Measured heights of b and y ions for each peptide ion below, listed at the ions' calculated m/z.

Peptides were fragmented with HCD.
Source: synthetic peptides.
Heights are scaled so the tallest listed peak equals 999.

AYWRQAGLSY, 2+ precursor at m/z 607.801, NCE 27
1143.558 : 10 [y_9]
1033.521 : 300 [b_9]
980.495 : 320 [y_8]
946.489 : 999 [b_8]
833.405 : 380 [b_7]
794.416 : 120 [y_7]
776.384 : 230 [b_6]
705.347 : 80 [b_5]
638.314 : 10 [y_6]
577.288 : 70 [b_4]
572.283 : 20 [y_9^2+]
517.264 : 110 [b_9^2+]
510.256 : 10 [y_5]
490.751 : 20 [y_8^2+]
473.748 : 40 [b_8^2+]
439.219 : 20 [y_4]
417.206 : 50 [b_7^2+]
382.197 : 30 [y_3]
269.113 : 979 [y_2]
235.108 : 110 [b_2]
182.081 : 669 [y_1]

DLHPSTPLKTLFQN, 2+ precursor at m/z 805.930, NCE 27
1350.742 : 50 [b_12]
1245.684 : 480 [y_11]
1203.673 : 60 [b_11]
1148.631 : 40 [y_10]
1090.589 : 20 [b_10]
1061.599 : 20 [y_9]
989.541 : 40 [b_9]
960.551 : 120 [y_8]
861.446 : 60 [b_8]
750.414 : 40 [y_6]
748.417 : 70 [y_13^2+]
739.904 : 150 [b_13^2+]
691.875 : 200 [y_12^2+]
675.874 : 30 [b_12^2+]
651.310 : 100 [b_6]
623.346 : 60 [y_11^2+]
622.320 : 30 [y_5]
602.340 : 20 [b_11^2+]
550.262 : 30 [b_5]
545.798 : 20 [b_10^2+]
521.272 : 20 [y_4]
463.230 : 20 [b_4]
408.188 : 90 [y_3]
366.177 : 999 [b_3]
261.119 : 130 [y_2]
229.118 : 10 [b_2]
133.061 : 30 [y_1]

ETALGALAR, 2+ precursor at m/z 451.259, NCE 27
772.468 : 10 [y_8]
671.420 : 210 [y_7]
600.383 : 210 [y_6]
487.299 : 999 [y_5]
430.277 : 120 [y_4]
359.240 : 110 [y_3]
302.135 : 90 [b_3]
300.695 : 60 [y_6^2+]
246.156 : 50 [y_2]
231.098 : 60 [b_2]
175.119 : 40 [y_1]

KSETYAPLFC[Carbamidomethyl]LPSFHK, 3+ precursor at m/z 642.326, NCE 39
1037.530 : 80 [b_9]
1035.508 : 140 [y_8]
890.462 : 360 [b_8]
888.440 : 200 [y_7]
777.378 : 70 [b_7]
728.409 : 180 [y_6]
680.325 : 919 [b_6]
615.325 : 999 [y_5]
609.288 : 160 [b_5]
519.269 : 50 [b_9^2+]
518.272 : 150 [y_4]
446.225 : 60 [b_4]
431.240 : 150 [y_3]
389.193 : 70 [b_7^2+]
345.177 : 30 [b_3]
340.666 : 30 [b_6^2+]
308.166 : 60 [y_5^2+]
284.172 : 509 [y_2]
216.134 : 60 [b_2]
147.113 : 320 [y_1]

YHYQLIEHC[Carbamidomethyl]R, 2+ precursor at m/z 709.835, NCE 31
1118.541 : 709 [y_8]
955.478 : 310 [y_7]
827.419 : 210 [y_6]
818.420 : 30 [b_6]
714.335 : 190 [y_5]
705.336 : 60 [b_5]
628.304 : 230 [y_9^2+]
601.251 : 150 [y_4]
592.251 : 80 [b_4]
559.774 : 40 [y_8^2+]
472.209 : 160 [y_3]
464.193 : 250 [b_3]
335.150 : 70 [y_2]
301.130 : 999 [b_2]
175.119 : 50 [y_1]

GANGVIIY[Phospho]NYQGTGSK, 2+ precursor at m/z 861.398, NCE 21
1323.598 : 999 [y_11]
1273.561 : 70 [b_11]
1210.514 : 639 [y_10]
1145.503 : 30 [b_10]
1097.430 : 490 [y_9]
868.396 : 70 [b_8]
854.400 : 190 [y_8]
797.369 : 110 [y_14^2+]
740.357 : 110 [y_7]
662.303 : 130 [y_11^2+]
625.367 : 150 [b_7]
605.761 : 30 [y_10^2+]
577.294 : 60 [y_6]
512.283 : 280 [b_6]
449.235 : 180 [y_5]
399.199 : 440 [b_5]
300.130 : 80 [b_4]
291.166 : 50 [y_3]
234.145 : 20 [y_2]

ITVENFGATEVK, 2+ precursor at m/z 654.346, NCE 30
1194.600 : 350 [y_11]
1093.552 : 849 [y_10]
994.484 : 999 [y_9]
865.441 : 729 [y_8]
751.398 : 360 [y_7]
704.361 : 20 [b_6]
604.330 : 549 [y_6]
597.804 : 10 [y_11^2+]
557.293 : 10 [b_5]
547.309 : 110 [y_5]
497.746 : 10 [y_9^2+]
476.271 : 160 [y_4]
443.250 : 60 [b_4]
375.224 : 50 [y_3]
314.207 : 30 [b_3]
246.181 : 140 [y_2]
215.139 : 509 [b_2]
147.113 : 90 [y_1]

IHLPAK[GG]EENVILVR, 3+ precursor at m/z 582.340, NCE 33
1213.690 : 50 [y_9]
971.552 : 290 [y_8]
842.509 : 250 [y_7]
747.936 : 180 [y_12^2+]
713.467 : 410 [y_6]
691.394 : 460 [y_11^2+]
642.867 : 30 [y_10^2+]
623.333 : 50 [b_10^2+]
607.349 : 90 [y_9^2+]
599.424 : 320 [y_5]
573.799 : 70 [b_9^2+]
532.324 : 80 [b_5]
500.355 : 799 [y_4]
387.735 : 30 [b_6^2+]
387.271 : 370 [y_3]
364.234 : 659 [b_3]
274.187 : 100 [y_2]
251.150 : 999 [b_2]
175.119 : 340 [y_1]

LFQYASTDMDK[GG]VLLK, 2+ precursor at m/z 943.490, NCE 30
1497.762 : 629 [y_12]
1334.698 : 879 [y_11]
1263.661 : 999 [y_10]
1176.629 : 440 [y_9]
1075.582 : 360 [y_8]
960.555 : 270 [y_7]
886.948 : 150 [y_14^2+]
829.514 : 180 [y_6]
749.385 : 120 [y_12^2+]
714.487 : 220 [y_5]
623.319 : 120 [b_5]
552.282 : 290 [b_4]
472.349 : 110 [y_4]
389.218 : 689 [b_3]
373.281 : 220 [y_3]
261.160 : 460 [b_2]
260.197 : 220 [y_2]
147.113 : 160 [y_1]